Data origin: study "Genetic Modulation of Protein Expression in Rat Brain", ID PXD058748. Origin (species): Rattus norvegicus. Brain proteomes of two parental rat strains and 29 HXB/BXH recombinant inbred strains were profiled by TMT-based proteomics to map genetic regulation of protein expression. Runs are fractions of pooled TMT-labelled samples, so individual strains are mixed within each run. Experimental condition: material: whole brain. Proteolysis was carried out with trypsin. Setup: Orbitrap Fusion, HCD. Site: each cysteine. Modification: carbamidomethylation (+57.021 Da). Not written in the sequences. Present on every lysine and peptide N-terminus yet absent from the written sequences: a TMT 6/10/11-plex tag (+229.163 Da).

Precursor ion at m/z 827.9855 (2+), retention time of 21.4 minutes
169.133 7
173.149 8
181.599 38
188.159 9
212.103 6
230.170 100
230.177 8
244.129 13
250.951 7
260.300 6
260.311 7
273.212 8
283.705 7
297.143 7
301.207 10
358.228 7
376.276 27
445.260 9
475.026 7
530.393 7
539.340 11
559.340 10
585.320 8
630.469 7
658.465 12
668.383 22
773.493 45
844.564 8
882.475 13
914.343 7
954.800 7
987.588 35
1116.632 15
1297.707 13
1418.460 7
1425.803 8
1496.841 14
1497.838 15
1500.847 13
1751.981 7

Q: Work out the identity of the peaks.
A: y1 (376.276); y2 (539.340); y3 (668.383); y5 (882.475); b1 (301.207); b2 (658.465); b3 (773.493); b5 (987.588); b6 (1116.632); a1 (273.212); a2 (630.469); cleaved tag (230.170)

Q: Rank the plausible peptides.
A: AKDVDEYK
Est. probability: 99%
Also possible: none

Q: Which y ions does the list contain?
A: y1, y2, y3 and y5.